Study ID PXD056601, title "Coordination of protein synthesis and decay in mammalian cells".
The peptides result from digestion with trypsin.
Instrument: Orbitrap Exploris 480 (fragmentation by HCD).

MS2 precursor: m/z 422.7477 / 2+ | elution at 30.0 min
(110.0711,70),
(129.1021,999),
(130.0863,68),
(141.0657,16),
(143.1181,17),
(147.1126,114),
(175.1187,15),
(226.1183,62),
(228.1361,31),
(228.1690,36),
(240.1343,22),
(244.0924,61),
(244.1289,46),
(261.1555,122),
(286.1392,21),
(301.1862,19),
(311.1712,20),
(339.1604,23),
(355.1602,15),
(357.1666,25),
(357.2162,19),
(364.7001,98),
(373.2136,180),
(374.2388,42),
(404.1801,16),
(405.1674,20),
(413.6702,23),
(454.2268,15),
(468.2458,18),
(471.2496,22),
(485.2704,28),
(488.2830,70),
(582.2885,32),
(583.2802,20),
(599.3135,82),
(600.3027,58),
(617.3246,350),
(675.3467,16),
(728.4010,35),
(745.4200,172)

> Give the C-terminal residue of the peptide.
That is lysine (K).

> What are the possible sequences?
1. VKENLNK	secure

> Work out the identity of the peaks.
y1-H2O: 129.1021
y1-NH3: 130.0863
y1: 147.1126
internal NL: 228.1361
b2: 228.1690
internal EN: 244.0924
y2-NH3: 244.1289
y2: 261.1555
b3: 357.2162
y6-NH3^2: 364.7001
y6^2: 373.2136
y3: 374.2388
b4-NH3: 454.2268
internal KENL: 485.2704
y4: 488.2830
y5-H2O: 599.3135
y5-NH3: 600.3027
y5: 617.3246
y6: 745.4200